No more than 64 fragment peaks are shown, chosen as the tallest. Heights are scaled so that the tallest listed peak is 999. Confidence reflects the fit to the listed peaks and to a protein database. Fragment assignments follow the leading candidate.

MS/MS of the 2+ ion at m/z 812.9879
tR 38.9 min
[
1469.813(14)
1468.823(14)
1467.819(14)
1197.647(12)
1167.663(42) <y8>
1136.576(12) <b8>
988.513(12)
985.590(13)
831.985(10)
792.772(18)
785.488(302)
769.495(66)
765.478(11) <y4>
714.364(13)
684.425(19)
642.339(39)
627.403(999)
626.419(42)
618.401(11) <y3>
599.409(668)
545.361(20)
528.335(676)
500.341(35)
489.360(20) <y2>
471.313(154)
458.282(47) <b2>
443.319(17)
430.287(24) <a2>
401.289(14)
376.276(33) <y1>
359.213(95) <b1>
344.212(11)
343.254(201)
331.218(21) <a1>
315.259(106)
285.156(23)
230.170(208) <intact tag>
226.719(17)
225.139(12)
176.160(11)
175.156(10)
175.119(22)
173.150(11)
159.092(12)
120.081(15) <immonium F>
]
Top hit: (+229.16)-EVPTGFFEIK(+229.16)
ID confidence: good, 90%
Not ruled out: none
PTMs: a TMT 6/10/11-plex tag on the N-terminus and a TMT 6/10/11-plex tag on K10; Molecular formula: C72[13C]8H123N13[15N]2O20; Calculated monoisotopic mass: 1623.9278 Da; Mass error: +20.6 ppm; Intensity explained: 13%; Backbone bonds with an ion: 6 of 9; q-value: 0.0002; Measured neutral mass: 1623.961 Da

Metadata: Organism: Arabidopsis thaliana. Recorded for this sample: material: whole seedlings. The peptides come from proteins digested with trypsin. Which instrument and fragmentation? Q Exactive and HCD.